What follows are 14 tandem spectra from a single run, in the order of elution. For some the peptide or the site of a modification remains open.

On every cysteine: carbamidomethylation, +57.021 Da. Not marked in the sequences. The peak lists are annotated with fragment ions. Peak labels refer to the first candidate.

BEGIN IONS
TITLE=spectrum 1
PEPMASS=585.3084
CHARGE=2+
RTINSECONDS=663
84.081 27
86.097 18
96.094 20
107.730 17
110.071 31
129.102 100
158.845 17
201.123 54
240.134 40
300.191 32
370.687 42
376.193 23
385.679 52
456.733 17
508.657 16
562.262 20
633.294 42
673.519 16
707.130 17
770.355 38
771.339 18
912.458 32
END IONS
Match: no peptide assigned
Seems to contain ions of: SLVVHAADNSR/2 at m/z 584.81, with b2 (201.123), b3 (300.191), y3 (376.193), y5 (562.262), y6 (633.294), y7 (770.355)

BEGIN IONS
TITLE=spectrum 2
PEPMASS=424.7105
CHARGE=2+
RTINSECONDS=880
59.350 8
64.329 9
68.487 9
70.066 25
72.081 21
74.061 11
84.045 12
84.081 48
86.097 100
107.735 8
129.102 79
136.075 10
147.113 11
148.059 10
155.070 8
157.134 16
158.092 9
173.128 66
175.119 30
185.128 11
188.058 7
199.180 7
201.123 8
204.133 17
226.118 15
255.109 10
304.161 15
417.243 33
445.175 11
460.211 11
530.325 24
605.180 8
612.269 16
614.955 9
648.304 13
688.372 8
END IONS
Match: no confident match

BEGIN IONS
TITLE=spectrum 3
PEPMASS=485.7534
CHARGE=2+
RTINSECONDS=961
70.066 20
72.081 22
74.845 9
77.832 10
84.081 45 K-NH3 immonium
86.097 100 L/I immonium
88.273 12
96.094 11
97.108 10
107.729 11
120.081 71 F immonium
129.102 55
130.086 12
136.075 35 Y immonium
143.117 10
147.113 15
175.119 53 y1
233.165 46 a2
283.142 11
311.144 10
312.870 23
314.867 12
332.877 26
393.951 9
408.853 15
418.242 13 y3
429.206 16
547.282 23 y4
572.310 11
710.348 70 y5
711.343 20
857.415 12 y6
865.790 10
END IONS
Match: LFYEKDR
Confidence in the match: fairly confident, 90%
Theoretical neutral mass: 969.4920 Da
Matched intensity: 56%
Backbone bonds with an ion: 5 of 6

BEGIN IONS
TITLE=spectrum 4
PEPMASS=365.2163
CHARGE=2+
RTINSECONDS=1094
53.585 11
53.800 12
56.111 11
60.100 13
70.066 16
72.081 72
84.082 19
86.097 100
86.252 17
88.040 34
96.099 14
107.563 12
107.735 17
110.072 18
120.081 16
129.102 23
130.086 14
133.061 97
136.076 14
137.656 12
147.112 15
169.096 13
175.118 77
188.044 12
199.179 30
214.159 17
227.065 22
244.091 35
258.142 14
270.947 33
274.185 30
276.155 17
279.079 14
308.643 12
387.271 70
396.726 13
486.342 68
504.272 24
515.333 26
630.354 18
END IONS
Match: no confident match

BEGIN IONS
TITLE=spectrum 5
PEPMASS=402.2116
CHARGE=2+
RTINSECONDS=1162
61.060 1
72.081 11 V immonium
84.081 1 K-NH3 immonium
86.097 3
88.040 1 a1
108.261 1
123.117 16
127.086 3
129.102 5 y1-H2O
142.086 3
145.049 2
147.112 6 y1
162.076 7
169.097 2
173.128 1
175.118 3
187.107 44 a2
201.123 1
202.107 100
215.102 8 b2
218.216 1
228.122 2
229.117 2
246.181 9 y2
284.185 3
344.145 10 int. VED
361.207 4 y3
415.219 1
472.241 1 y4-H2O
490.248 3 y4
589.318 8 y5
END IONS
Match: DVVEDVK
Confidence in the match: fairly confident, 95%
Theoretical neutral mass: 802.4072 Da
Matched intensity: 43%
Backbone bonds with an ion: 5 of 6

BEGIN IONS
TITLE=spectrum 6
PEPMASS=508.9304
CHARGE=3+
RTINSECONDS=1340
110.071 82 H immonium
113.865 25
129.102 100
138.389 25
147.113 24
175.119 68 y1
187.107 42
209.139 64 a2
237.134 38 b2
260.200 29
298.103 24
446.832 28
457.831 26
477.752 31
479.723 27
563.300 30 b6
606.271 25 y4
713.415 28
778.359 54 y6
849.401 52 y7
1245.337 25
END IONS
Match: HVAGPTLATAHYMR
Confidence in the match: fairly confident, 90%
Theoretical neutral mass: 1523.7667 Da
Matched intensity: 49%
Backbone bonds with an ion: 6 of 13

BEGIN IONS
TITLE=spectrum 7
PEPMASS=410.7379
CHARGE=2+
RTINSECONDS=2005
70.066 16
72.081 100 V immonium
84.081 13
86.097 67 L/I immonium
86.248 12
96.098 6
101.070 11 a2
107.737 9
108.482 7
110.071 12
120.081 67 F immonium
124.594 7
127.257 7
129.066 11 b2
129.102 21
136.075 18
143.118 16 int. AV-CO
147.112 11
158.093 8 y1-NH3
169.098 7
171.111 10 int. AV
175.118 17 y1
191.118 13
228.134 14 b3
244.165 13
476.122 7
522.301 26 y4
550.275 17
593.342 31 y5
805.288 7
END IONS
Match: GAVAFISR
Confidence in the match: tentative, 60%

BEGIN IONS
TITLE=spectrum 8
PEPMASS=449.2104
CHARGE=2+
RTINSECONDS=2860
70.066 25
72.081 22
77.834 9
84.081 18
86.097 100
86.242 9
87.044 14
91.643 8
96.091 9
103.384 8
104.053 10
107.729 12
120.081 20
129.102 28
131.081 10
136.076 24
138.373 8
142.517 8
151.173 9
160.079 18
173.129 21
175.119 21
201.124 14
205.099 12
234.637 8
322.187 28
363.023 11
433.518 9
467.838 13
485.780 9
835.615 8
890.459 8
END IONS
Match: no peptide assigned

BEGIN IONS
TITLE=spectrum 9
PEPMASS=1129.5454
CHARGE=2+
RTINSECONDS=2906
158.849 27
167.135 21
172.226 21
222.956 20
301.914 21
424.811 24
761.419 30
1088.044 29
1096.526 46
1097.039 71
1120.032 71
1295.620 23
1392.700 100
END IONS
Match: not identified

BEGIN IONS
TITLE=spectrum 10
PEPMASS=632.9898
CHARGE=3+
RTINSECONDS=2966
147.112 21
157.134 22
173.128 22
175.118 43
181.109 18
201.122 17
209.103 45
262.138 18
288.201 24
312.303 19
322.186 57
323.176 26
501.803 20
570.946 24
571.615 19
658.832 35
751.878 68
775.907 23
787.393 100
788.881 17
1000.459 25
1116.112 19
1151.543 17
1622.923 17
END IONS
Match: unidentified

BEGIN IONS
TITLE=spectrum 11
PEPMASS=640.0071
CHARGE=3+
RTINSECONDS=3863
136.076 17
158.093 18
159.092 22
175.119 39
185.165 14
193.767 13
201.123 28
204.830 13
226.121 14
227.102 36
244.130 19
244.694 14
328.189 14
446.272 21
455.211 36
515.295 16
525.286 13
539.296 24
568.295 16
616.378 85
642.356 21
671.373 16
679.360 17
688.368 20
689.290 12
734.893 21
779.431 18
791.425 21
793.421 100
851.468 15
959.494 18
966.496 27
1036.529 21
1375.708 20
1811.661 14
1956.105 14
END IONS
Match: no confident match

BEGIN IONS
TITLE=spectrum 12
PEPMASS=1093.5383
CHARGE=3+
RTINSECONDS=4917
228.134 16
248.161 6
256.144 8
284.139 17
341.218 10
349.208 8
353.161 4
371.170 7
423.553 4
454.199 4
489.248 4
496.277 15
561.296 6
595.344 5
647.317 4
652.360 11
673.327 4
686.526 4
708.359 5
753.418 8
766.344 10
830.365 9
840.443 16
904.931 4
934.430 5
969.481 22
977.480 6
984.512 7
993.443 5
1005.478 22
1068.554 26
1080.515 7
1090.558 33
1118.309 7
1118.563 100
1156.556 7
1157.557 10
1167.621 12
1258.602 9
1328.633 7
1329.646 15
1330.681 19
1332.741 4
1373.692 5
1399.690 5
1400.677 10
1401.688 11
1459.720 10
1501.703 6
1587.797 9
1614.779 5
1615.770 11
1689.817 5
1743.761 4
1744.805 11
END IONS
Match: unknown
Seems to contain ions of: FFAERDPAAIPWSTTGAEYVVESTGVFTTK/3 at m/z 1093.20, with y2 (248.161), y3 (349.208), y4 (496.277), y5 (595.344), y7 (753.418), y8 (840.443), b9 (1005.478), y10 (1068.554), b10 (1118.563), y11 (1167.621), y12 (1330.681), b12 (1401.688), y15 (1587.797)

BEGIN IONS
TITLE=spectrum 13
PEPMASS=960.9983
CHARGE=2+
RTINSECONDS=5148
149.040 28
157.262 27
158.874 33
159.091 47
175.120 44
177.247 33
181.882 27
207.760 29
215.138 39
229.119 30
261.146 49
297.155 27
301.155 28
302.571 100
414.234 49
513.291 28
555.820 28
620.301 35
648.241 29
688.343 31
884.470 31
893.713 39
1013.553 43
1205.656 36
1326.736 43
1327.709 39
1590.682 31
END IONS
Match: not identified

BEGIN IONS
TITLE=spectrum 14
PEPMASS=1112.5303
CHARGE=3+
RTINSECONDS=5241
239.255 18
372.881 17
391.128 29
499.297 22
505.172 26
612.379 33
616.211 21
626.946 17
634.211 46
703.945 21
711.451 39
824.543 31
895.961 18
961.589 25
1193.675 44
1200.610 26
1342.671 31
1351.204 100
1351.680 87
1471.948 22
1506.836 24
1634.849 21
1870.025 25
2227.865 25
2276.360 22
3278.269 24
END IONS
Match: unknown

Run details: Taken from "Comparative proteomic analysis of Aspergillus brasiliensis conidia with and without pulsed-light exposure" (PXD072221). Sample origin: Aspergillus brasiliensis CBS 101740. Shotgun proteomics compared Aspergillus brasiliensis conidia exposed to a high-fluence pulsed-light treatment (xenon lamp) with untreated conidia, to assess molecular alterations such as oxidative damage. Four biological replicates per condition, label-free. Sample details: strain: CBS 101740; material: conidia; treatment: pulsed light; dose: 1.24 J/cm2. Peptides were generated by digestion with trypsin. Instrument of acquisition: Q Exactive HF.